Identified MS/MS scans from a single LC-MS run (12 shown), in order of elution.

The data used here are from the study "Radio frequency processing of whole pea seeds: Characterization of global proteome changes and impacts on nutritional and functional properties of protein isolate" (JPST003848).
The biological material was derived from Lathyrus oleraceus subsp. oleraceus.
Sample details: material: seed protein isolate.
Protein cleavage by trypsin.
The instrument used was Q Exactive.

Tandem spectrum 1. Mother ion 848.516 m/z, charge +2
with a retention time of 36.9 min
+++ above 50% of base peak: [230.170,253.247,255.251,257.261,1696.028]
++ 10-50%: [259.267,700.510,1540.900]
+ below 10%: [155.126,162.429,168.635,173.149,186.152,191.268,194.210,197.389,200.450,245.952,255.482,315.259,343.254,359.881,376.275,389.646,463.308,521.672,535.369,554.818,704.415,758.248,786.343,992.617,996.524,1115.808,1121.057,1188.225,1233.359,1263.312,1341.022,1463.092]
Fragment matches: 230.170 (cleaved tag), 315.259 (a1), 343.254 (b1), 376.275 (y1), 463.308 (y2), 700.510 (b2), 704.415 (y5), 992.617 (b4), 996.524 (y7), 1696.028 (precursor)
Candidate: [+229.1629]-IK[+229.1629]YEGPSSK[+229.1629]
Confidence: very likely
Calculated mass: 1695.0176 Da
Matched intensity: 30%
From protein: Xylose isomerase (KIW84_040385, A0A9D4XA28)
Protein positions: 54-62
Protein's organism: Pisum sativum

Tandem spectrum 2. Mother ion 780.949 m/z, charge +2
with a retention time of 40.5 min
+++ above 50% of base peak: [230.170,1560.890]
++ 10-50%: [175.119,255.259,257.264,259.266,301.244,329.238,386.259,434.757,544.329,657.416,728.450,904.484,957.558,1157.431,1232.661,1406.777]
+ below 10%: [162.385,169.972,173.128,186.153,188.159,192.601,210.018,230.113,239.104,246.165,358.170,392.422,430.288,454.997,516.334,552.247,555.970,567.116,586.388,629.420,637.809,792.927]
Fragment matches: 175.119 (y1), 230.113 (internal ATG), 230.170 (cleaved tag), 301.244 (a1), 329.238 (b1), 358.170 (internal TGAQ), 430.288 (b2), 516.334 (a3), 544.329 (b3), 629.420 (a4), 657.416 (b4), 728.450 (b5), 904.484 (y9), 957.558 (b8), 1232.661 (y12), 1560.890 (precursor)
Candidate: [+229.1629]-VTNIATGAQTTVR
Confidence: near certain
Calculated mass: 1559.8834 Da
Matched intensity: 59%

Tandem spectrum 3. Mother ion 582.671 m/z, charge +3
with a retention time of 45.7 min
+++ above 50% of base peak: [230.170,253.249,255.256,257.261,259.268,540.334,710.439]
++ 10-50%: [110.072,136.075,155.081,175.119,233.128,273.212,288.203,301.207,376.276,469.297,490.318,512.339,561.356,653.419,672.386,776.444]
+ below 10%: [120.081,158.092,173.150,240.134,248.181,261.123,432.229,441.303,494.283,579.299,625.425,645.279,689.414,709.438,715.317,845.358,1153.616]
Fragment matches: 136.075 (imm Y), 155.081 (internal GP), 230.170 (cleaved tag), 233.128 (internal PY-CO), 240.134 (internal PAA), 261.123 (internal PY), 273.212 (a1), 301.207 (b1), 376.276 (y1), 441.303 (a3), 469.297 (b3), 490.318 (y2), 512.339 (a4), 540.334 (b4), 561.356 (y3), 625.425 (a5), 653.419 (b5), 672.386 (y4-NH3), 689.414 (y4), 710.439 (b6), 776.444 (y5)
Candidate: [+229.1629]-APAALGPYSQANK[+229.1629]
Confidence: near certain
Calculated mass: 1744.9878 Da
Matched intensity: 62%
From protein: Uncharacterized protein (KIW84_020303, A0A9D5B3X0)
Protein positions: 64-76
Protein's organism: Pisum sativum

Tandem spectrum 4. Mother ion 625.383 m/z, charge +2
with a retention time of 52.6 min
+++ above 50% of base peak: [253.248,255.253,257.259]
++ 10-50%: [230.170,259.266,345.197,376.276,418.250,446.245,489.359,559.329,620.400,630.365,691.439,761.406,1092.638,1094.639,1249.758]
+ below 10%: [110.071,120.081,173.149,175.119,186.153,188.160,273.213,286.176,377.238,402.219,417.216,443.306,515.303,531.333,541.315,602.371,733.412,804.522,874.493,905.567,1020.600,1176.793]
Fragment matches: 230.170 (cleaved tag), 286.176 (internal TLA), 345.197 (b1), 376.276 (y1), 417.216 (internal TLAM), 418.250 (a2), 446.245 (b2), 489.359 (y2), 531.333 (a3), 541.315 (b3-H2O), 559.329 (b3), 602.371 (a4), 620.400 (y3), 630.365 (b4), 691.439 (y4), 733.412 (a5), 761.406 (b5), 804.522 (y5), 874.493 (b6), 905.567 (y6), 1249.758 (precursor)
Candidate: [+229.1629]-DTLAMIK[+229.1629]
Confidence: near certain
Calculated mass: 1248.7517 Da
Matched intensity: 49%
From protein: NADPH-dependent aldehyde reductase 1 (KIW84_030484, A0A9D4XPH4)
Protein positions: 84-90
Protein's organism: Pisum sativum

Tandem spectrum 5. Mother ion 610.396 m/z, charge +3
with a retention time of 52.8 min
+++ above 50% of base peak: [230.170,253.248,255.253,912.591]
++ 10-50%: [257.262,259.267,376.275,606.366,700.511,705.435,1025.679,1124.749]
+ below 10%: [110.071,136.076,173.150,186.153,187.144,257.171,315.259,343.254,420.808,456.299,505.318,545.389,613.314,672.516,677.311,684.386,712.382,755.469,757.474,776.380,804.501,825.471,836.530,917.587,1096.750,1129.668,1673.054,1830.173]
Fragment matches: 230.170 (cleaved tag), 315.259 (a1), 343.254 (b1), 376.275 (y1), 505.318 (y2), 606.366 (y3), 672.516 (a2), 700.511 (b2), 705.435 (y4), 804.501 (y5), 912.591 (b4), 917.587 (y6), 1025.679 (b5), 1096.750 (a6), 1124.749 (b6), 1129.668 (y8)
Candidate: [+229.1629]-LK[+229.1629]PDLVVTEK[+229.1629]
Confidence: near certain
Calculated mass: 1828.1642 Da
Matched intensity: 52%
From protein: T-complex protein 1 subunit gamma (KIW84_013250, A0A9D5BJK4)
Protein positions: 367-376
Protein's organism: Pisum sativum

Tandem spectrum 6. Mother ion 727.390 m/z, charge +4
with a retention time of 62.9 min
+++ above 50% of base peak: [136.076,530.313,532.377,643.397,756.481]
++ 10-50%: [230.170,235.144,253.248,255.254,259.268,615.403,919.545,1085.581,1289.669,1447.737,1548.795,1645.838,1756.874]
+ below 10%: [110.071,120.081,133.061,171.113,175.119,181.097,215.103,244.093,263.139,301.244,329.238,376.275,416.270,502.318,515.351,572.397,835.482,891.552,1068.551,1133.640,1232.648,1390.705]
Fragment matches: 120.081 (imm F), 136.076 (imm Y), 175.119 (y1), 215.103 (internal VD), 230.170 (cleaved tag), 235.144 (internal YV-CO), 244.093 (internal DQ), 263.139 (internal YV), 301.244 (a1), 329.238 (b1), 416.270 (b2), 502.318 (a3), 515.351 (y2-NH3), 530.313 (b3), 532.377 (y2), 615.403 (a4), 643.397 (b4), 756.481 (b5), 835.482 (y5), 891.552 (a6), 919.545 (b6), 1068.551 (y7-NH3), 1085.581 (y7), 1133.640 (b8), 1232.648 (y8), 1289.669 (y9), 1390.705 (y10), 1447.737 (y11), 1548.795 (y12), 1645.838 (y13), 1756.874 (y14-NH3)
Candidate: [+229.1629]-VSNLLYVDQPTGTGFSYSTDK[+229.1629]R
Confidence: near certain
Calculated mass: 2905.5227 Da
Matched intensity: 83%
From protein: Carboxypeptidase (KIW84_064906, A0A9D4WDI8)
Protein positions: 161-182
Protein's organism: Pisum sativum

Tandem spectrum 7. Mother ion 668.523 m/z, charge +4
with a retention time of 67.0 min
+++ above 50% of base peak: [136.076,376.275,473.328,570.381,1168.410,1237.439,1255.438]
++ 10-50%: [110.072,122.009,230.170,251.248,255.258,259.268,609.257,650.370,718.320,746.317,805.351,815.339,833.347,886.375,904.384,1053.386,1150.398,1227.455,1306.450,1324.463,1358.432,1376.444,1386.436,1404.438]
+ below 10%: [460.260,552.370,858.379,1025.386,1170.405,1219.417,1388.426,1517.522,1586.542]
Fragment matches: 110.072 (imm H), 136.076 (imm Y), 230.170 (cleaved tag), 376.275 (y1), 460.260 (b2), 473.328 (y2), 552.370 (y3-H2O), 570.381 (y3), 609.257 (b3), 718.320 (a4), 746.317 (b4), 805.351 (a5), 815.339 (b5-H2O), 833.347 (b5), 886.375 (b6-H2O), 904.384 (b6), 1025.386 (a7), 1053.386 (b7), 1150.398 (b8-H2O), 1168.410 (b8), 1237.439 (b9-H2O), 1255.438 (b9), 1376.444 (a10), 1386.436 (b10-H2O), 1404.438 (b10), 1517.522 (b11)
Candidate: [+229.1629]-ETC[+45.9877]HSAC[+45.9877]DSC[+45.9877]IC[+45.9877]AYSNPPK[+229.1629]
Confidence: very likely

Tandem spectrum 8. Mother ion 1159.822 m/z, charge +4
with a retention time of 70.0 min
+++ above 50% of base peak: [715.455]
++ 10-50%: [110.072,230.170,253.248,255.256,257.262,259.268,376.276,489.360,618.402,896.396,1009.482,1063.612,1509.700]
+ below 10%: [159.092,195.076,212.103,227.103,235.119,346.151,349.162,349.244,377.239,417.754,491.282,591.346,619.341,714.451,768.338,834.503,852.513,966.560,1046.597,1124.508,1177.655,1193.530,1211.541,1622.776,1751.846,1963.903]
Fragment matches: 110.072 (imm H), 159.092 (imm W), 212.103 (internal NP), 227.103 (internal EP), 230.170 (cleaved tag), 235.119 (internal HP), 349.162 (internal PNH), 349.244 (a1), 376.276 (y1), 377.239 (b1), 417.754 (y5-H2O 2+), 489.360 (y2), 491.282 (b2), 591.346 (a3), 618.402 (y3), 619.341 (b3), 715.455 (y4), 768.338 (b4), 834.503 (y5-H2O), 852.513 (y5), 896.396 (b5), 966.560 (y6), 1009.482 (b6), 1063.612 (y7), 1124.508 (b7), 1177.655 (y8), 1193.530 (b8-H2O), 1211.541 (b8), 1509.700 (b11), 1622.776 (b12), 1751.846 (b13), 1963.903 (b15)
Candidate: [+229.1629]-FNQC[+45.9877]QLDSINALEPDHRVESEAGLTETWNPNHPELK[+229.1629]
Confidence: very likely

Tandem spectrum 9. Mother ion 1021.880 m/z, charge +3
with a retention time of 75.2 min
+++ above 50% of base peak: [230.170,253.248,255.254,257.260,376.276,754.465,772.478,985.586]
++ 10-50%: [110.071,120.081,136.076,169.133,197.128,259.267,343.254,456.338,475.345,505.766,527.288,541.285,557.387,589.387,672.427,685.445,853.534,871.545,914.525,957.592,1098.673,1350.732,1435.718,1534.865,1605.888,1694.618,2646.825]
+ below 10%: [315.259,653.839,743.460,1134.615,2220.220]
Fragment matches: 136.076 (imm Y), 169.133 (internal PV-CO), 197.128 (internal PV), 230.170 (cleaved tag), 315.259 (a1), 343.254 (b1), 376.276 (y1), 456.338 (b2), 475.345 (y2), 557.387 (b3), 589.387 (y3), 672.427 (y4-CH4SO), 685.445 (b4), 743.460 (y5-CH4SO), 754.465 (b5-H2O), 772.478 (b5), 853.534 (b6-H2O), 871.545 (b6), 914.525 (y7-CH4SO), 957.592 (a7), 985.586 (b7), 1098.673 (b8), 1134.615 (y9-CH4SO)
Candidate: [+229.1629]-LITQSVNIPVIGDGDNGYGNAM[+15.9949]NVK[+229.1629]
Confidence: very likely
Calculated mass: 3062.6112 Da
Matched intensity: 62%
From protein: Isocitrate lyase (KIW84_036285, A0A9D4Y472)
Protein positions: 80-104
Protein's organism: Pisum sativum

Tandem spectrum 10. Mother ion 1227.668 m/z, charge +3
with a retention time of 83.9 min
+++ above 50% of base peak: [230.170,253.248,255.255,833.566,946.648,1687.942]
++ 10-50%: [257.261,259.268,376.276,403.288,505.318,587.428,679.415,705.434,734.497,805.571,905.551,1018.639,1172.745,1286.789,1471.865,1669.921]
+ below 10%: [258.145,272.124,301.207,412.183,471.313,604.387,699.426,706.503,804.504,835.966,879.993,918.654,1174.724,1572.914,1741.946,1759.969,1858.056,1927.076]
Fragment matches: 230.170 (cleaved tag), 258.145 (internal AVS), 272.124 (internal DGV), 376.276 (y1), 412.183 (internal PENA), 505.318 (y2), 587.428 (b1), 604.387 (y3), 679.415 (b8 2+), 705.434 (y4), 706.503 (a2), 734.497 (b2), 804.504 (y5), 805.571 (a3), 833.566 (b3), 835.966 (b11-NH3 2+), 879.993 (b12 2+), 905.551 (y6), 918.654 (a4), 946.648 (b4), 1018.639 (y7), 1172.745 (b6), 1174.724 (y9), 1286.789 (b7), 1471.865 (b9), 1572.914 (b10), 1669.921 (b11-H2O), 1687.942 (b11), 1741.946 (b12-NH3), 1858.056 (b13), 1927.076 (b14-H2O)
Candidate: [+229.1629]-K[+229.1629]FVLPENANTDAVSAVC[+45.9877]QDGVLTVTVEK[+229.1629]
Confidence: very likely
From protein: SHSP domain-containing protein (KIW84_060603, A0A9D4W3E6)
Protein positions: 116-143
Protein's organism: Pisum sativum

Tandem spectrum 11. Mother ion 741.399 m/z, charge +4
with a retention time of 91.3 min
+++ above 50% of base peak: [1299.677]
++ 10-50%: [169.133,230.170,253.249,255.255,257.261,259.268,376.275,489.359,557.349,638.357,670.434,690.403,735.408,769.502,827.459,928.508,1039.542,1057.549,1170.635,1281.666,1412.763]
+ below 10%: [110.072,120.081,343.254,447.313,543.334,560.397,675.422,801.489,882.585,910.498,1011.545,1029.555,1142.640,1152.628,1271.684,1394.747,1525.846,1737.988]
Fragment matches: 110.072 (imm H), 120.081 (imm F), 230.170 (cleaved tag), 343.254 (b1), 376.275 (y1), 489.359 (y2), 543.334 (b3), 638.357 (y3), 690.403 (b4), 735.408 (y4), 827.459 (b5), 910.498 (b6-H2O), 928.508 (b6), 1029.555 (a7), 1039.542 (b7-H2O), 1057.549 (b7), 1142.640 (a8), 1152.628 (b8-H2O), 1170.635 (b8), 1271.684 (a9), 1281.666 (b9-H2O), 1299.677 (b9), 1394.747 (b10-H2O), 1412.763 (b10), 1525.846 (b11)
Candidate: [+229.1629]-IAEFHTELELLSSTALENPC[+45.9877]IK[+229.1629]
Confidence: very likely

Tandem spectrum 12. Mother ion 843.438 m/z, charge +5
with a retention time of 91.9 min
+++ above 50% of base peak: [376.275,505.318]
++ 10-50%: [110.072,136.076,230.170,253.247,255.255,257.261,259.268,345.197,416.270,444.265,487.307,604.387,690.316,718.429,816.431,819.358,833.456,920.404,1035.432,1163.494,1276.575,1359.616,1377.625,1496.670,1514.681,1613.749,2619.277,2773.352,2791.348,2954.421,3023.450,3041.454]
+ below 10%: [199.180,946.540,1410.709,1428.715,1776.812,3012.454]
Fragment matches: 110.072 (imm H), 136.076 (imm Y), 230.170 (cleaved tag), 345.197 (b1), 376.275 (y1), 416.270 (a2), 444.265 (b2), 487.307 (y2-H2O), 505.318 (y2), 604.387 (y3), 690.316 (b4), 718.429 (y4), 816.431 (y5-NH3), 819.358 (b5), 833.456 (y5), 920.404 (b6), 946.540 (y6), 1035.432 (b7), 1163.494 (b8), 1276.575 (b9), 1359.616 (b10-H2O), 1377.625 (b10), 1496.670 (b11-H2O), 1514.681 (b11), 1613.749 (b12), 1776.812 (b13), 2619.277 (b20), 2773.352 (b22-H2O), 2791.348 (b22), 2954.421 (b23), 3023.450 (b24-H2O), 3041.454 (b24)
Candidate: [+229.1629]-DVPC[+45.9877]ETDQLTHVYTFIIRPDATYSILIDNVEK[+229.1629]
Confidence: very likely
From protein: Calreticulin (KIW84_064128, A0A9D4WAS3)
Protein positions: 165-196
Protein's organism: Pisum sativum